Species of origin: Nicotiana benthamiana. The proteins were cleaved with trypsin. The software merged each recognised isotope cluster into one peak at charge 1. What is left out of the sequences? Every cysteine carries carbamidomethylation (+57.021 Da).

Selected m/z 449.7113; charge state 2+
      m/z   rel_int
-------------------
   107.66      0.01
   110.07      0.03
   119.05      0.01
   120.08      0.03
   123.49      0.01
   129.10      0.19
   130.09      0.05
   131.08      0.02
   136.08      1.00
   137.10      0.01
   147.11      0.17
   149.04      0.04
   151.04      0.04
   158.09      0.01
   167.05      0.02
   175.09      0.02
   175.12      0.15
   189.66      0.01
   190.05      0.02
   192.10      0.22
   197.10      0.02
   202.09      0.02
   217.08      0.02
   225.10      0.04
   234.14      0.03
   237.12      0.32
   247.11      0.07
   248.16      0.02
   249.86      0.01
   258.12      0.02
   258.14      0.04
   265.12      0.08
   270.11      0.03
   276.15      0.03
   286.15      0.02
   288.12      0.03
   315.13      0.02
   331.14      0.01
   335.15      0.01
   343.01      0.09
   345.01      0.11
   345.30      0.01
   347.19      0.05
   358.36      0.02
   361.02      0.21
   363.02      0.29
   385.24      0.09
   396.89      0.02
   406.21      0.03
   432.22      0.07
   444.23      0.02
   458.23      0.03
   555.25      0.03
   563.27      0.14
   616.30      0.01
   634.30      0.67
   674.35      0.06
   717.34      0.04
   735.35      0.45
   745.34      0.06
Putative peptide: YTASEAEK [99%]
Monoisotopic mass: 897.4080 Da
Mass error: +0.1 ppm
Share of listed intensity explained: 63%
Bond coverage: 6 of 7
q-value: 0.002
Precursor neutral mass: 897.408 Da
Residues whose order the peaks leave open: S4-E5
Peak annotations: y1 (147.11); y2 (276.15); y3 (347.19); y5 (563.27); y6 (634.30); y7 (735.35); b2 (265.12); y1-H2O (129.10); y1-NH3 (130.09); y2-H2O (258.14); y4-H2O (458.23); y6-H2O (616.30); y7-H2O (717.34); b2-H2O (247.11); a2 (237.12); internal-SE (217.08); internal-ASE-H2O (270.11); internal-ASE (288.12); immonium Y (136.08)